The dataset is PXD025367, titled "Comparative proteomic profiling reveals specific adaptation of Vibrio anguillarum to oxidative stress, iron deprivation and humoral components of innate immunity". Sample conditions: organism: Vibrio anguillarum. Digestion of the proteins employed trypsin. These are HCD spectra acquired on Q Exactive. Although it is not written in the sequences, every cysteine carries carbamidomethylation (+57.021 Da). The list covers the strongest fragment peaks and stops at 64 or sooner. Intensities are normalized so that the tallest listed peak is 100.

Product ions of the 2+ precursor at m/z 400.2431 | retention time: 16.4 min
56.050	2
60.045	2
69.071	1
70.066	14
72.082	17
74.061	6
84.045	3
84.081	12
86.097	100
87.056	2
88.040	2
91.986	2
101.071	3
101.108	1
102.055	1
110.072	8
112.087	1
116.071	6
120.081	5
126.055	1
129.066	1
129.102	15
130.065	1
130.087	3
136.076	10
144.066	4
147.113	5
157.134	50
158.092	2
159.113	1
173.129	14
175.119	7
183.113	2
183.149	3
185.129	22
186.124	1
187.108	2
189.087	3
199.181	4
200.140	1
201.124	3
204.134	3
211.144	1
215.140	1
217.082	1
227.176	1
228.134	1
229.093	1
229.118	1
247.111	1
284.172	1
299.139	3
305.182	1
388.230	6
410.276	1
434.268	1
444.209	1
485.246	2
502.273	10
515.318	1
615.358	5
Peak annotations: 72.082: imm(V) | 86.097: imm(L/I) | 87.056: imm(N) | 112.087: imm(R-NH3) | 157.134: a2 | 158.092: y1-NH3 | 175.119: y1 | 185.129: b2 | 199.181: int(LL-CO) | 200.140: int(LN-CO) | 227.176: int(LL) | 228.134: int(LN) | 229.093: int(NGG) | 388.230: y4 | 485.246: y5-NH3 | 502.273: y5 | 615.358: y6
Best candidate: ALLNGGVR - fairly confident
Mods: none
Mass error: +0.6 ppm
Share of listed intensity explained: 60%
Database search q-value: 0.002
Measured neutral mass: 798.472 Da
Order not fixed by the main ion series: A1-L2, G5-V7